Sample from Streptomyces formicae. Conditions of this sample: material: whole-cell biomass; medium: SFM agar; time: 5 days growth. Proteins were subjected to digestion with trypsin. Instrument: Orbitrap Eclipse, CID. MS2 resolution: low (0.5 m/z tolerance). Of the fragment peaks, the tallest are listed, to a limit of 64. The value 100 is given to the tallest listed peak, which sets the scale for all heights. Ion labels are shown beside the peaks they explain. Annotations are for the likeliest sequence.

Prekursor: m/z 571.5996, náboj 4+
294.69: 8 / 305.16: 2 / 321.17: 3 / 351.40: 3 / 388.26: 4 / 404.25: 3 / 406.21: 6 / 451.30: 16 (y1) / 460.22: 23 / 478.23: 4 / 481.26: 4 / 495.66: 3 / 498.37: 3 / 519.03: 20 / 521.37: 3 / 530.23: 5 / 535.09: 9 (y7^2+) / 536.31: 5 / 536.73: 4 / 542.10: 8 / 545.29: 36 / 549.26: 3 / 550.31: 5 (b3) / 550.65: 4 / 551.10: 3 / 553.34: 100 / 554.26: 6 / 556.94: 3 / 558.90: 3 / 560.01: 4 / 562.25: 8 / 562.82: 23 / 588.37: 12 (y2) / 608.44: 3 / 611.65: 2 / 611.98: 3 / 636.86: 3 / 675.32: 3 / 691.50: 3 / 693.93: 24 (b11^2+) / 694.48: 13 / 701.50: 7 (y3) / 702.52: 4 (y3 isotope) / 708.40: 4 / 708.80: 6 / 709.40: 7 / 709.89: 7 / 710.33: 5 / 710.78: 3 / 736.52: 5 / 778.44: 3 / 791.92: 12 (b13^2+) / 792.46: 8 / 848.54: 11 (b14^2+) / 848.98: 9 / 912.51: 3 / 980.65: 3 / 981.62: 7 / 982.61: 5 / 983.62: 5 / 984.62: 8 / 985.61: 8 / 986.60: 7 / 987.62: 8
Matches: {"(+304.21)-GTSRPITVVGNPVLHK(+304.21)": "99%"}
Mods: a TMTpro tag on the N-terminus and a TMTpro tag on K16 | Elemental formula: C90[13C]14H177N25[15N]4O27 | Species: Streptomyces formicae | Observed mass: 2282.369 Da